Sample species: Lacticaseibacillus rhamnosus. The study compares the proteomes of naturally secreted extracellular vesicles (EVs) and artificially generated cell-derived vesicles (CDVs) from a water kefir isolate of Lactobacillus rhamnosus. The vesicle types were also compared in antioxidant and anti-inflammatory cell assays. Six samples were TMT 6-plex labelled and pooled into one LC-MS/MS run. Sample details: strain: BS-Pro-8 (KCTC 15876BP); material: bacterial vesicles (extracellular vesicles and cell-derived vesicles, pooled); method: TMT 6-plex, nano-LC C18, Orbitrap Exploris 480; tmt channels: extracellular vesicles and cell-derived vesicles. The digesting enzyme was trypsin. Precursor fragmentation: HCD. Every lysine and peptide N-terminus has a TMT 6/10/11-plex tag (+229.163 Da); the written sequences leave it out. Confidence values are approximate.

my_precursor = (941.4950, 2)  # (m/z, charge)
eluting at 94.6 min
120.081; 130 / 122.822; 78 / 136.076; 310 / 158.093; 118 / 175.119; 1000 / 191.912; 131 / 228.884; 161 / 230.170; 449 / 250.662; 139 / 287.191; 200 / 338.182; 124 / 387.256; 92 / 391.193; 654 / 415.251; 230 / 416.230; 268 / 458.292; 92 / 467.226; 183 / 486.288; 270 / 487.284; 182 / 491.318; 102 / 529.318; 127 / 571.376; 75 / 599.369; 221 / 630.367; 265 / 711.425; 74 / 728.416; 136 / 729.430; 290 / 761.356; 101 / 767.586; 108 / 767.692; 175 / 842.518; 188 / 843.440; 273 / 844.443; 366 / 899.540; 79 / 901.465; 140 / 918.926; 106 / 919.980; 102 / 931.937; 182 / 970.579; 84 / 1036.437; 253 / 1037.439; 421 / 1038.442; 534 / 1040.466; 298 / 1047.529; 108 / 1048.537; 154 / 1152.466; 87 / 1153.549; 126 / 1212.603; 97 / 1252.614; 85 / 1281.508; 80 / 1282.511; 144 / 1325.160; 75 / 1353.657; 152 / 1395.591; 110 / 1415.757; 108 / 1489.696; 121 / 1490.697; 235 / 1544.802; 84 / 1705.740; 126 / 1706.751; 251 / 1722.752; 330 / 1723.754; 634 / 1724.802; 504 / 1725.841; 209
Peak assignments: 175.119 [y1 +R] | 338.182 [y2 +Y] | 467.226 [y3 +E] | 1040.466 [y9] | 1153.549 [y10 +I] | 1252.614 [y11 +V] | 1353.657 [y12 +T] | 287.191 [b1 +G] | 416.230 [b2 +E] | 529.318 [b3 +I] | 630.367 [b4 +T] | 729.430 [b5 +V] | 842.518 [b6 +I] | 899.540 [b7 +G] | 970.579 [b8 +A] | 1415.757 [b12] | 1544.802 [b13 +E] | 158.093 [y1-NH3] | 711.425 [b5-H2O] | 136.076 [imm. Y] | 230.170 [whole tag]
Top candidate: GEITVIGATTQDEYR, probability 70% or GELTVIGATTQDEYR, probability 25%
I/L variants: identical fragment masses.
Probably mixed in: GQAIEDGFYYDTDR, charge 2, m/z 939.94; its peaks: 391.193 [y3] | 415.251 [b2] | 486.288 [b3] | 599.369 [b4] | 728.416 [b5] | 843.440 [b6] | 1036.437 [y8] | 1047.529 [b8]